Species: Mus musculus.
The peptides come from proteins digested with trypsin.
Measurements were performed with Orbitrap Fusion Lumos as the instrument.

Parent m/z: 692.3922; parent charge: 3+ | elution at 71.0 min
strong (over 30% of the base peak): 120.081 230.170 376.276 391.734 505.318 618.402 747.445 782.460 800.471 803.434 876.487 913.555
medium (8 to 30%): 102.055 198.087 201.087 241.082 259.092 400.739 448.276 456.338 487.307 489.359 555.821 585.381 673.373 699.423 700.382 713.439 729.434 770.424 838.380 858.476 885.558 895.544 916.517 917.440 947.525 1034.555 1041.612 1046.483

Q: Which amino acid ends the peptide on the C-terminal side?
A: Lysine (K)

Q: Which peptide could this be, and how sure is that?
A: {"[TMT6plex]-LLEQSIQSAQ[Deamidated]EIEK[TMT6plex]": "99%"}

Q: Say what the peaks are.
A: 376.276 y1, 505.318 y2, 800.471 b5, 230.170 whole tag, 913.555 b6, 782.460 b5-H2O, 618.402 y3, 747.445 y4, 876.487 y5, 585.381 b3, 713.439 b4, 1041.612 b7, 1034.555 y7, 456.338 b2, 947.525 y6, 487.307 y2-H2O, 895.544 b6-H2O, 241.082 int Q[Deamidated]E-H2O, 259.092 int Q[Deamidated]E, 102.055 imm. E, 201.087 int AQ[Deamidated], 885.558 a6, 729.434 y4-H2O, 858.476 y5-H2O

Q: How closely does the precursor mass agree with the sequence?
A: The calculated m/z is 692.3927, so the error is -0.8 ppm.

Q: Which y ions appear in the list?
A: y1, y2, y3, y4, y5, y6 and y7.